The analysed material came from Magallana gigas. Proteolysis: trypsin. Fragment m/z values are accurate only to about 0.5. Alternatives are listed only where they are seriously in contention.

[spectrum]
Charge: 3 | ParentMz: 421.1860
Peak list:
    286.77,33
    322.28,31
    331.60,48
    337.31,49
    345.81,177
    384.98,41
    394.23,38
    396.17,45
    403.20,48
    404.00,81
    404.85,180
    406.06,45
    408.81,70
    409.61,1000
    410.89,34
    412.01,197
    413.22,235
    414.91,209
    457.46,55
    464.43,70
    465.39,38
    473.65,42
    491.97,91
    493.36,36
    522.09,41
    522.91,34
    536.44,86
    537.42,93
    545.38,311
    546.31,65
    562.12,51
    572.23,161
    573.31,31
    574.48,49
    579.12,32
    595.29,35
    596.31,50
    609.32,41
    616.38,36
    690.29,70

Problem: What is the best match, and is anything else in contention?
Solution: YHFNQYSM(+15.99)R (confidence 85%); or another sequence or form (confidence 15%)

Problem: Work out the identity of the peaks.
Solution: {"y2": 322.28, "y4": 572.23, "y4^2": 286.77, "b4": 562.12, "b5": 690.29, "b5^2": 345.81, "y4 13C": 573.31}

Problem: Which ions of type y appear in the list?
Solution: y2 and y4.

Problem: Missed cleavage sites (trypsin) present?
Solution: The peptide contains none.

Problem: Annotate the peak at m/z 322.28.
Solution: m/z 322.28 is due to y2, that is, the last 2 residues (MR), charge 1+.

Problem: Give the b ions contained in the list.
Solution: b4 and b5.